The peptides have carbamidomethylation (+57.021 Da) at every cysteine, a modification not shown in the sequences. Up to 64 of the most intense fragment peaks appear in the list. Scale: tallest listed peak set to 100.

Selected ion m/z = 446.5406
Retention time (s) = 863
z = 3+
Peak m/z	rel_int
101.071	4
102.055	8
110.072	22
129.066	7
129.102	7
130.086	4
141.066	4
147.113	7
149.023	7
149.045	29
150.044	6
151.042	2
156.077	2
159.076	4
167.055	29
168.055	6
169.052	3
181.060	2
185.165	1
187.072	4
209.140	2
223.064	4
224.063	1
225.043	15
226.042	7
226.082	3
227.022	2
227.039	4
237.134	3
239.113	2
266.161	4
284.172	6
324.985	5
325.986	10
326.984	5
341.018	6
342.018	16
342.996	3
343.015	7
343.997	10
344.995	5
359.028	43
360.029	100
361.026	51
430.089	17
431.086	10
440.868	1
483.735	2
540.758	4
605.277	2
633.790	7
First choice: AGENDTETHVHK
Conf.: 90%
Theoretical neutral mass: 1336.6008 Da
Intensity explained: 17%
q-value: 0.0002
Protein: BMA-NLP-16, isoform c (Bma-nlp-16, A0A1I9G1J4)
Residues: 117-128
Measured neutral mass: 1336.600 Da
Labelled peaks:
m/z 147.113: y1 +K
m/z 284.172: y2 +H
m/z 483.735: y8^2
m/z 540.758: y9^2 +N
m/z 605.277: y10^2 +E
m/z 633.790: y11^2 +G
m/z 129.066: b2 +AG
m/z 129.102: y1-18
m/z 130.086: y1-17
m/z 266.161: y2-18
m/z 101.071: a2
m/z 440.868: precursor-17^3
m/z 102.055: imm E
m/z 110.072: imm H

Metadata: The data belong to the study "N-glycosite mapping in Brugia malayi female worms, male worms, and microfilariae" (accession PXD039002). The sample originates from Brugia malayi. Sample conditions: material: whole worms; time: adult female; treatment: PNGase F deglycosylation in 18O water; extract: total tryptic peptides (no enrichment). The enzyme used for digestion was trypsin. The fragmentation method was HCD, and the measurements were made on Q Exactive.